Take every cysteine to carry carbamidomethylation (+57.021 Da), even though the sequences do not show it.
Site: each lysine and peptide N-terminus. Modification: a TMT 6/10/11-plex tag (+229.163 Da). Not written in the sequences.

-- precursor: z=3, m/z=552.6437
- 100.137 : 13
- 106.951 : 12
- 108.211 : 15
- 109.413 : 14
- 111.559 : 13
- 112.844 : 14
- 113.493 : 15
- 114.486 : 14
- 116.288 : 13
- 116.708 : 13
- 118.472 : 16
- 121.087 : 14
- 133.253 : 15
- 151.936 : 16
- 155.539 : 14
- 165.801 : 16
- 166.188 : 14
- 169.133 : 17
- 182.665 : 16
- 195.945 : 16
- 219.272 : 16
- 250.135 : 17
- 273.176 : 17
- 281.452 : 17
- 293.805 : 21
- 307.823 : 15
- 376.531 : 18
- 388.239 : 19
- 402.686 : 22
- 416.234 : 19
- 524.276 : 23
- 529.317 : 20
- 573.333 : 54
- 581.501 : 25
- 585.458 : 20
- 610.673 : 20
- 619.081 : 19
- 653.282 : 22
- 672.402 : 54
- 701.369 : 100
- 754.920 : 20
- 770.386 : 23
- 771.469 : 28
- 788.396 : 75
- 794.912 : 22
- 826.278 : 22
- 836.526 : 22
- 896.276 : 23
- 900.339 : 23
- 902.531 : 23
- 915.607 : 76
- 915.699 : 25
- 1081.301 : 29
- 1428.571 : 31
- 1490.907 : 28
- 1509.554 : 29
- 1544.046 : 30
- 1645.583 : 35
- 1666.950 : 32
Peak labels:
* 573.333 = y5
* 672.402 = y6
* 771.469 = y7
* 416.234 = b2
* 529.317 = b3
* 701.369 = b5
* 788.396 = b6
* 770.386 = b6-H2O
* 388.239 = a2
Interpretation: DALGDSPVVDAIVR 99%
PTMs: only the fixed ones | Precursor error: -0.0 ppm | Intensity explained: 28% | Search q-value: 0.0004 | Species: Mytilus galloprovincialis | Observed mass: 1654.909 Da | Residues the ladder does not order: D1-A2, G4-D5, D10-R14

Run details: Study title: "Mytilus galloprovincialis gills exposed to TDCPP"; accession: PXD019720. Origin (species): Mytilus galloprovincialis. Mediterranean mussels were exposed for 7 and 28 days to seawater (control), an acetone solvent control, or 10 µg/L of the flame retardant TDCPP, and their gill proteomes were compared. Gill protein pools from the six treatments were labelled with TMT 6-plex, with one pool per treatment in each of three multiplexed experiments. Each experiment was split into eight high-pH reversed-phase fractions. Sample conditions: run type: fraction series; material: gills; mixed conditions: control, solvent control (acetone) and TDCPP 10 µg/L at 7 and 28 days; extract: high pH reversed-phase peptide fraction; fraction: fraction 3. The protease used was trypsin. Instrument: LTQ Orbitrap Elite.